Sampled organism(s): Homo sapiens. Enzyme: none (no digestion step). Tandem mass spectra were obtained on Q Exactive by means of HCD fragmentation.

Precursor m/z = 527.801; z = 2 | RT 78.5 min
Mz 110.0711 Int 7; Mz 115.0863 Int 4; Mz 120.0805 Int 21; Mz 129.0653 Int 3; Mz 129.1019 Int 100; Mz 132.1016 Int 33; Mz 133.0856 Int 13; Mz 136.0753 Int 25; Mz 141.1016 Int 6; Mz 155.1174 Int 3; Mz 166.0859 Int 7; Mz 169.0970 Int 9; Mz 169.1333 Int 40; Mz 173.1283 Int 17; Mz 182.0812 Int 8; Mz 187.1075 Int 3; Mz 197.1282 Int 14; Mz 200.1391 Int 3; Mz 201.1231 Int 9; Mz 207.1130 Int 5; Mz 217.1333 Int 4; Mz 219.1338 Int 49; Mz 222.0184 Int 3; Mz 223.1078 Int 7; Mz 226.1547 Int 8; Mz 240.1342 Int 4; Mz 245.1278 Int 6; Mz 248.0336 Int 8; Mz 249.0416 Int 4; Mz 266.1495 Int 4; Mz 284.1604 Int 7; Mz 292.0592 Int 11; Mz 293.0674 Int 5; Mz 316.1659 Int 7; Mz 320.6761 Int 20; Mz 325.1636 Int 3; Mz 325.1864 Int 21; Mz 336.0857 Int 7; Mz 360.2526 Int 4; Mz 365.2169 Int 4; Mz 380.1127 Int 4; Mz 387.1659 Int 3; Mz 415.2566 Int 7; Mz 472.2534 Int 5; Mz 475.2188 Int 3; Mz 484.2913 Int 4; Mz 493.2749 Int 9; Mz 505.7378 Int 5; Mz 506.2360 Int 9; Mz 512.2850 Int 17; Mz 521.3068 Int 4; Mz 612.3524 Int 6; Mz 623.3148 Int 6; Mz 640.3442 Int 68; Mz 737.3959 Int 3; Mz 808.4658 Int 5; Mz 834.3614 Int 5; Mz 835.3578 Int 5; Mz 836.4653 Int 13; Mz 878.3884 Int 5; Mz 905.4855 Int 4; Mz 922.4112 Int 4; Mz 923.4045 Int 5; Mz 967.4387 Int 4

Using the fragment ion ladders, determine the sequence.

Precursor (2+) at m/z 527.801: neutral mass 1053.587 Da.

y series, read from the C-terminus, starting from water plus a proton (19.018):
y1 132.1016: +113.0838 = L/I
y2 219.1338: +87.0322 = S
y4 415.2566: +196.1228 = a gap that may be P + V (this step gives no order)
Delta (MH+ - last y): 639.34 = a gap (residues unknown)

b ladder (N-terminus first), start = proton (1.007):
b2 245.1278: +244.1205 = a gap that may be F + P, or L/I + M (this step gives no order)
b3 316.1659: +71.0381 = A
b5 512.2850: +196.1191 = a gap that may be P + V (this step gives no order)
b6 640.3442: +128.0592 = Q
b7 737.3959: +97.0517 = P
b8 836.4653: +99.0694 = V
What is left from the last b ion to MH+ less water: 200.12 = a gap that may be L/I + S, or T + V (this step gives no order)

Reading, N- to C-terminus: (244.1205 Da)A(196.1191 Da)QPVSL (unresolved stretches are given as masses). Any L could be I.

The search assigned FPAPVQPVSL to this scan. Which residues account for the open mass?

FP weighs 244.121, for the gap of 244.1205.
PV weighs 196.121, for the gap of 196.1191.
Its calculated mass is 1053.586 Da, and the precursor gives 1053.587.

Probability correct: 99%
Peak identities: 120.0805 is imm F; 132.1016 is y1; 201.1231 is y2-H2O; 217.1333 is a2; 219.1338 is y2; 245.1278 is b2; 266.1495 is internal PAP; 284.1604 is internal PVS; 316.1659 is b3; 325.1864 is internal PVQ; 365.2169 is internal PAPV; 415.2566 is y4; 484.2913 is a5; 493.2749 is internal PAPVQ; 512.2850 is b5; 521.3068 is internal PVQPV; 612.3524 is a6; 623.3148 is b6-NH3; 640.3442 is b6; 737.3959 is b7; 808.4658 is a8; 836.4653 is b8; 905.4855 is b9-H2O